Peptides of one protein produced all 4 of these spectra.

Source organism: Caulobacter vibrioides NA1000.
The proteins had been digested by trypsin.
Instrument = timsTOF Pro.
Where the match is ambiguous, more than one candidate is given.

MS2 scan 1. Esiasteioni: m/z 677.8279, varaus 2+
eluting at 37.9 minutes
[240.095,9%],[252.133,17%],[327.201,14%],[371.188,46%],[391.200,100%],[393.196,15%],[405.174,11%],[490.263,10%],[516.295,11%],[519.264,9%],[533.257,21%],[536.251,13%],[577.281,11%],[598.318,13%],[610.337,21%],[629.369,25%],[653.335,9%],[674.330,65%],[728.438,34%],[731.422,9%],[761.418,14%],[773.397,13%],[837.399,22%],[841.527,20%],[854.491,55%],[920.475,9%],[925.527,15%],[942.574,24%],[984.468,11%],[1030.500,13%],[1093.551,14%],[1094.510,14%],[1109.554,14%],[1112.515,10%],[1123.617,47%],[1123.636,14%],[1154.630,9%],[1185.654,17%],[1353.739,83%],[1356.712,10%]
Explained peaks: 327.201 -> y3-CH4SO, 371.188 -> b3, 391.200 -> y3, 405.174 -> int. EQF, 536.251 -> int. QFYP, 577.281 -> y4, 610.337 -> y5-CH4SO, 674.330 -> y5, 773.397 -> y6-CH4SO, 837.399 -> y6, 984.468 -> y7, 1112.515 -> y8
Potential peptides:
  LEQFYPWPM[Oxidation]K | almost certain, 99%

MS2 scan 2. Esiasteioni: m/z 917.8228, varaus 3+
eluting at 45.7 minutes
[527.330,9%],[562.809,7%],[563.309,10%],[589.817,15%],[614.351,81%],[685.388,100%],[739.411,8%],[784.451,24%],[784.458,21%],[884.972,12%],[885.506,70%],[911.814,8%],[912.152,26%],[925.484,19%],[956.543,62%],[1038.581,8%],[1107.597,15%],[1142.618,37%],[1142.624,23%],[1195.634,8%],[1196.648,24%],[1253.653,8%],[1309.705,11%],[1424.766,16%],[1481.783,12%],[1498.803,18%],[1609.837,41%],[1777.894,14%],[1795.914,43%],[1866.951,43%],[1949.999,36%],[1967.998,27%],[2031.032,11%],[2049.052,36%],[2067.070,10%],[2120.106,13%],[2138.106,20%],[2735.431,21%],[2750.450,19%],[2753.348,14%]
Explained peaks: 527.330 -> b5, 562.809 -> y11-H2O 2+, 563.309 -> b10 2+, 589.817 -> b11-H2O 2+, 614.351 -> y6, 685.388 -> y7, 739.411 -> b7, 784.458 -> y8, 885.506 -> y9, 911.814 -> precursor-H2O 3+, 912.152 -> precursor-NH3 3+, 925.484 -> b8, 956.543 -> y10, 1038.581 -> b9, 1107.597 -> b10-H2O, 1142.618 -> y11, 1196.648 -> b11, 1253.653 -> y12-NH3, 1424.766 -> b13, 1481.783 -> b14, 1609.837 -> b15, 1777.894 -> b16-H2O, 1795.914 -> b16, 1866.951 -> b17, 1949.999 -> b18-H2O, 1967.998 -> b18, 2049.052 -> b19-H2O, 2067.070 -> b19, 2120.106 -> b20-H2O, 2138.106 -> b20
Potential peptides:
  VATVRPDWLSALDGQWATVAPAVEAK | almost certain, 99%

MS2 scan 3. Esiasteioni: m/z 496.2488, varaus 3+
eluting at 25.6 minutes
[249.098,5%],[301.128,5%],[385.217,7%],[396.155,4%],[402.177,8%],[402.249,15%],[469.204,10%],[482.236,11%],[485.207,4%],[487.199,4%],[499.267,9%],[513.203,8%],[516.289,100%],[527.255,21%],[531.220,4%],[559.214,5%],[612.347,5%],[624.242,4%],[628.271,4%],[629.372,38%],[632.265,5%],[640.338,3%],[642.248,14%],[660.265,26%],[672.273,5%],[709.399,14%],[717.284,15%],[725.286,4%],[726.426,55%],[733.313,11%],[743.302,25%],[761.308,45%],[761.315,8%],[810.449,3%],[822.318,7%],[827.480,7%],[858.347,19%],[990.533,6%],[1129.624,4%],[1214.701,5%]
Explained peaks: 301.128 -> int. HY, 385.217 -> y3-NH3, 402.177 -> int. HYT, 402.249 -> y3, 499.267 -> y4-NH3, 516.289 -> y4, 531.220 -> int. EHYT, 559.214 -> int. EEHY, 612.347 -> y5-NH3, 629.372 -> y5, 632.265 -> a5, 642.248 -> b5-H2O, 660.265 -> b5, 709.399 -> y6-NH3, 726.426 -> y6, 733.313 -> a6, 743.302 -> b6-H2O, 761.308 -> b6, 810.449 -> y7-NH3, 827.480 -> y7, 858.347 -> b7, 990.533 -> y8
Potential peptides:
  TEEHYTPLNNIR | almost certain, 99%

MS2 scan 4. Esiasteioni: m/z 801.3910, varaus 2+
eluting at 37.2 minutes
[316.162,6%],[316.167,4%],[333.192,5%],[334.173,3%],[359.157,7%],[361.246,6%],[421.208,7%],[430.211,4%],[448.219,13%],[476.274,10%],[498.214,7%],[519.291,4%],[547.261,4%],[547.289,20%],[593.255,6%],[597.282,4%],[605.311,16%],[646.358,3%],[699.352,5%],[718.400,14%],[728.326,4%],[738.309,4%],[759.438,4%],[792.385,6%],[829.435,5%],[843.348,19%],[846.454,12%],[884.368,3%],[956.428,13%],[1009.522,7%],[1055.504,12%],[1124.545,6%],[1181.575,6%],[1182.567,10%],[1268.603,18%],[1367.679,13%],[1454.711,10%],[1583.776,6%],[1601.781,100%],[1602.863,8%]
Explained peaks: 316.167 -> b3-NH3, 333.192 -> b3, 430.211 -> b4-H2O, 448.219 -> b4, 498.214 -> y3, 519.291 -> a5, 547.289 -> b5, 597.282 -> y4, 646.358 -> b6, 699.352 -> y11 2+, 728.326 -> y5, 759.438 -> b7, 792.385 -> precursor-H2O 2+, 843.348 -> y6, 956.428 -> y7, 1055.504 -> y8, 1454.711 -> y12, 1601.781 -> precursor
Potential peptides:
  FGKDVVIDMVC[Carbamidomethyl]YR | almost certain, 99%

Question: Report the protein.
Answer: 2-oxoglutarate dehydrogenase E1 component (sucA, A0A0H3C4B5).

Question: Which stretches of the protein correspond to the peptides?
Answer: VATVRPDWLSALDGQWATVAPAVEAK (72-97), FGKDVVIDMVCYR (483-495), TEEHYTPLNNIR (677-688), LEQFYPWPMK (898-907).

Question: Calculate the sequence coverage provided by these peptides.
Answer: 61 out of 987 residues (6%).